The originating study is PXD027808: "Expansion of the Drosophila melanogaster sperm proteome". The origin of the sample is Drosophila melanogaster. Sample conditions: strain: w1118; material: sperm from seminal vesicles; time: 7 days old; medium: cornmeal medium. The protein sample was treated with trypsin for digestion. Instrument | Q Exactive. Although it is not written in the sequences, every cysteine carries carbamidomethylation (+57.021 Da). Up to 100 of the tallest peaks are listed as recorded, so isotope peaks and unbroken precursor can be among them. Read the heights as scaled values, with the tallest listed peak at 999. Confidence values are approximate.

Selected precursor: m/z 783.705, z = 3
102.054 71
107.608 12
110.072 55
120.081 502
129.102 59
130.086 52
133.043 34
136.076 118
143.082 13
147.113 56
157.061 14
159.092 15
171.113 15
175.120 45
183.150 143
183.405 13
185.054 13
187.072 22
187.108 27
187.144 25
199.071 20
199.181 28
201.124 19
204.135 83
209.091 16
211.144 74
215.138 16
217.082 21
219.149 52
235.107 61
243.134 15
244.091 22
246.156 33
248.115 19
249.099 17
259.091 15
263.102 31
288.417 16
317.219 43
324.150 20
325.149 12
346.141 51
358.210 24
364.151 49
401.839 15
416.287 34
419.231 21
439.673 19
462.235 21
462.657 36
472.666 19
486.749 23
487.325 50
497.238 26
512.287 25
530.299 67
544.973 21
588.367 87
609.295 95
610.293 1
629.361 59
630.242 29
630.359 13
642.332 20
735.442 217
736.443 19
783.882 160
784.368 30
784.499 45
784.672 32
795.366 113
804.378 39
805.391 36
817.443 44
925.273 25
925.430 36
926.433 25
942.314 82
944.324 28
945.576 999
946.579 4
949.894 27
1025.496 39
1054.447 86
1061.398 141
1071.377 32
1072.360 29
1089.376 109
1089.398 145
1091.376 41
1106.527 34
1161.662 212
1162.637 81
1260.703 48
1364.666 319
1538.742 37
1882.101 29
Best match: QHDPCCSGFVSEPIFTAVLGK (0.99)
Formula: C103H157N27O32S2 | Explained intensity: 58% | Bond coverage: 11 of 20 | From protein: GH12158p (anon-WO0140519.42, Q9VFT7) | Protein positions: 44-64 | Observed mass: 2348.093 Da | Residues the ladder does not order: Q1-G8, S11-E12, P13-I14
Identified fragments:
imm(E)	102.054
imm(H)	110.072
imm(F)	120.081
y1-H2O	129.102
y1-NH3	130.086
imm(C(cam))	133.043
y1	147.113
internal AV	171.113
internal PI-CO	183.150
y2-NH3	187.108
internal SE-H2O	199.071
y2	204.135
internal PI	211.144
internal SE	217.082
b2-H2O	248.115
b2-NH3	249.099
y3	317.219
internal PIF	358.210
y4	416.287
internal FTAV	419.231
b8-H2O^2+	462.657
y5	487.325
internal PIFTA	530.299
y6	588.367
y7	735.442
y7 isotope	736.443
b8	942.314
y9	945.576
y9 isotope	946.579
a9	1061.398
b9-H2O	1071.377
b9-NH3	1072.360
b9	1089.398
y11	1161.662
y12	1260.703